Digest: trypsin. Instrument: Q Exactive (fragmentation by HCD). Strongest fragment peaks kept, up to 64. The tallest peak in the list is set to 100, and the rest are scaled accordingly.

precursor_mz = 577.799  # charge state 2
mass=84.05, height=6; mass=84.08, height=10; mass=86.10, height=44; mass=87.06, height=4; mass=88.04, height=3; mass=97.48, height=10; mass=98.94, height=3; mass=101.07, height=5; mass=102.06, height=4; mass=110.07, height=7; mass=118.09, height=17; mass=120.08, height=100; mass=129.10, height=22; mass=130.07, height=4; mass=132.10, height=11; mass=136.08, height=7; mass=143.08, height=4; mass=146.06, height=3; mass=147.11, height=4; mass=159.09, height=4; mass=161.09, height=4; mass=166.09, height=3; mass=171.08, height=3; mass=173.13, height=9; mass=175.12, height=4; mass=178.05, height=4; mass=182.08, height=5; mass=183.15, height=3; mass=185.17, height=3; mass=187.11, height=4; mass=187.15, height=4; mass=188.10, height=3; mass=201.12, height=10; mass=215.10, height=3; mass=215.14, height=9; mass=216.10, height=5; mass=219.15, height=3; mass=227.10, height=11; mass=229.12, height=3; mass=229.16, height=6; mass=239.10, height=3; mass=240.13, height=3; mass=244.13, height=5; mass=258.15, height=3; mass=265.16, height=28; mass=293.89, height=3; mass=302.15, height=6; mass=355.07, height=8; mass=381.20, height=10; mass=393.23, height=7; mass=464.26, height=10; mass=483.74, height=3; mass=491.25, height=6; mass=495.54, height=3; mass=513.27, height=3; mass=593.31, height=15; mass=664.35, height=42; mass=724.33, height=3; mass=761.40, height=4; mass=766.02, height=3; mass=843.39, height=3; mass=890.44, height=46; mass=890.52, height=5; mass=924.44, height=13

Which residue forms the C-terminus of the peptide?
Valine, V.

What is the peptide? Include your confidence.
AAIHAEAPEFV (prob. 0.99)

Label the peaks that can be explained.
84.05 [immonium E-H2O]; 86.10 [immonium L/I]; 102.06 [immonium E]; 110.07 [immonium H]; 118.09 [y1+]; 120.08 [immonium F]; 143.08 [b2+]; 227.10 [internal-PE]; 265.16 [y2+]; 381.20 [b8++]; 393.23 [b4+]; 464.26 [b5+]; 491.25 [y4+]; 593.31 [b6+]; 664.35 [b7+]; 761.40 [b8+]; 890.44 [b9+]

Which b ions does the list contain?
b2, b4, b5, b6, b7, b8 and b9.

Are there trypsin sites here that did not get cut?
It has none.

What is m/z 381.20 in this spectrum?
m/z 381.20 = b8++; the first 8 residues (AAIHAEAP), charge 2+.

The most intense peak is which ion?
m/z 120.08 is assigned as immonium F, that is, the immonium ion of phenylalanine.